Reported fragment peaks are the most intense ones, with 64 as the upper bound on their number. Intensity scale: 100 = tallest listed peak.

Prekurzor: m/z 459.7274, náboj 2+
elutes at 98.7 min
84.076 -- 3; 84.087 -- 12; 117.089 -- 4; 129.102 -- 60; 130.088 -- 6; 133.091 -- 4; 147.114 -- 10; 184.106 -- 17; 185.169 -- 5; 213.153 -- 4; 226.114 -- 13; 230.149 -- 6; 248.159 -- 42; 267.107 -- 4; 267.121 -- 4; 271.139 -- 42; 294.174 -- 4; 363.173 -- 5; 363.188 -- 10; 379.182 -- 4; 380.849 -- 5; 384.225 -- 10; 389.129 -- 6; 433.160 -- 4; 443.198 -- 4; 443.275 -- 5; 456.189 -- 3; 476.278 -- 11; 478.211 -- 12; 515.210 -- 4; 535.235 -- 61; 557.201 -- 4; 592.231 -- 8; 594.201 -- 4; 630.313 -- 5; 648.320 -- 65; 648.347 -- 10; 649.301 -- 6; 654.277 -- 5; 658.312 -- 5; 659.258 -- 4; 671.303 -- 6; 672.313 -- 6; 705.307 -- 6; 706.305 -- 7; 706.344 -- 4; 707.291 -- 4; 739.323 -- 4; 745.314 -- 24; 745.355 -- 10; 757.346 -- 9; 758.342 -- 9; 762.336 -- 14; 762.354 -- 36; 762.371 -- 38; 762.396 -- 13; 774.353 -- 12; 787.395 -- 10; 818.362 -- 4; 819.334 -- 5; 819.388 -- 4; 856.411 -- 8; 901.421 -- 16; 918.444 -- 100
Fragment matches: y_1 (147.114), y_2 (248.159), y_3 (363.188), y_4 (478.211), y_5 (535.235), y_6 (648.320), y_7 (762.371), b_2 (271.139), b_3 (384.225), b_6 (671.303), y_1-NH3 (130.088), y_2-H2O (230.149), y_6-H2O (630.313), b_6-NH3 (654.277), a_1 (129.102), internal-GDDT (389.129)
Assignment: (+57.02)-VNLGDDTK
Confidence: 0.70
Precursor neutral mass: 917.440 Da

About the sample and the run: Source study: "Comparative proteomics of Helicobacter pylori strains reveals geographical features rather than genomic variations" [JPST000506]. Experimental condition: organism: Helicobacter pylori. Proteolytic enzyme: trypsin.